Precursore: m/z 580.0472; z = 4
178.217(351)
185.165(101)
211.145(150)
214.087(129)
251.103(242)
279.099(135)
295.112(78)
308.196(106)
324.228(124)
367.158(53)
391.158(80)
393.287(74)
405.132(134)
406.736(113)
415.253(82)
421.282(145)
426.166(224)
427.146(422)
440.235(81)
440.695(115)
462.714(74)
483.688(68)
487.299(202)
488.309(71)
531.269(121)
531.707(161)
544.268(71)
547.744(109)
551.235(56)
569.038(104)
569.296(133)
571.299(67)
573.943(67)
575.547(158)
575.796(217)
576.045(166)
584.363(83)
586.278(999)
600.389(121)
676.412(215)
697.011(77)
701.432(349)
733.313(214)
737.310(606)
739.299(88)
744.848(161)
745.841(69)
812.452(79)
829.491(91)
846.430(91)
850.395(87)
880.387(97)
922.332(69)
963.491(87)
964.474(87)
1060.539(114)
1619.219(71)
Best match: C[Carbamidomethyl]TVTHTDLPSPLKQTISRPK, carrying a calcium ion in place of two protons (+37.947 Da) at an undetermined site [uncertain]
Measured neutral mass: 2316.160 Da
Fragment ions: 487.299: y4, 600.389: y5, 701.432: y6, 829.491: y7, 415.253: y7²⁺, 584.363: y10²⁺, 676.412: y12²⁺, 427.146: b7²⁺, 483.688: b8²⁺, 744.848: b13²⁺, 406.736: y7-NH3²⁺, 850.395: b15-H2O²⁺, 575.547: p-H2O⁴⁺, 575.796: p-NH3⁴⁺, 576.045: p-NH3⁴⁺ isotope

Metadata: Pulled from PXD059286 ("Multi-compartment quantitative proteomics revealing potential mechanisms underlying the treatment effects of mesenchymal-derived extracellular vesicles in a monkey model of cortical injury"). The sample was obtained from Macaca mulatta. Aged female rhesus monkeys received a cortical injury to the hand area of primary motor cortex and were given intravenous vehicle (PBS) or mesenchymal stromal cell-derived extracellular vesicles; brain tissue, CSF and plasma proteomes were profiled over time. These runs are depleted plasma collected 14 days after injury, before the second infusion, from six monkeys. The sample: material: depleted plasma; health: cortical injury of primary motor cortex; time: 14 days after injury (before second infusion). The digest was prepared with trypsin. These are HCD spectra acquired on Orbitrap Fusion Lumos.